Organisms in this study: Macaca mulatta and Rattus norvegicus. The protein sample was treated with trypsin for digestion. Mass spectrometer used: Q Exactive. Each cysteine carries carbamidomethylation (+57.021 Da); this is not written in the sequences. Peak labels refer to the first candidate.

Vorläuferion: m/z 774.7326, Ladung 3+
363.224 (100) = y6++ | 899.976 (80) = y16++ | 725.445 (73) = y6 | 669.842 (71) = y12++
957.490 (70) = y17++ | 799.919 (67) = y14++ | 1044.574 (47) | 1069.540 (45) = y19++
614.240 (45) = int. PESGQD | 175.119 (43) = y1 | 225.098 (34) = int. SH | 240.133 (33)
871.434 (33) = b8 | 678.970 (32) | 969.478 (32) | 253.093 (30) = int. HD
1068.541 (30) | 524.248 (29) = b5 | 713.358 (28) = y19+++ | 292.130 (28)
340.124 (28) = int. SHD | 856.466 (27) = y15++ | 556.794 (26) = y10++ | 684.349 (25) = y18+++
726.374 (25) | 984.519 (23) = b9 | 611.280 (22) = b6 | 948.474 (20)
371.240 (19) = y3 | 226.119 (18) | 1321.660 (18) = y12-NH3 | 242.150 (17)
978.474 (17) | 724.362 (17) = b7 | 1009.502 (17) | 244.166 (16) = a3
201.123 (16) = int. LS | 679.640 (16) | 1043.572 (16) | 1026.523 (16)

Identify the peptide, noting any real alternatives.
* ALSHDSIFIPESGQDPTRPVR, 0.99